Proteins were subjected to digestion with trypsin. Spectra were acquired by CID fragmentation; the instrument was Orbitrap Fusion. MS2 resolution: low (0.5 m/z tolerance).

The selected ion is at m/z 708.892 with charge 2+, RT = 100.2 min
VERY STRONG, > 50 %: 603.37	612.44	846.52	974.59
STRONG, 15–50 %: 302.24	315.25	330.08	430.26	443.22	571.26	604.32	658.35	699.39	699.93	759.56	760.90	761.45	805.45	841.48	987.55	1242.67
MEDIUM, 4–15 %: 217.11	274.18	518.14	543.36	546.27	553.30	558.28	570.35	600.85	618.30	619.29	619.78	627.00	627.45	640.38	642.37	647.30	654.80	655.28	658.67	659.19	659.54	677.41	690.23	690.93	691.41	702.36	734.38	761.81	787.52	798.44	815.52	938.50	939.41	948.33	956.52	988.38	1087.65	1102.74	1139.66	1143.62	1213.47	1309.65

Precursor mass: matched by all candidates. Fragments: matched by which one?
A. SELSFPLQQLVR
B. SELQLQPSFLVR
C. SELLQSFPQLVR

C - SELLQSFPQLVR.

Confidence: 99%
Fragment annotation: 274.18 (y2), 612.44 (y5), 759.56 (y6), 846.52 (y7), 974.59 (y8), 1087.65 (y9), 600.85 (y10²⁺), 217.11 (b2), 330.08 (b3), 443.22 (b4), 571.26 (b5), 658.35 (b6), 805.45 (b7), 1143.62 (b10), 1242.67 (b11), 956.52 (y8-H2O), 553.30 (b5-H2O), 640.38 (b6-H2O), 302.24 (a3), 543.36 (a5), 699.93 (p-H2O²⁺)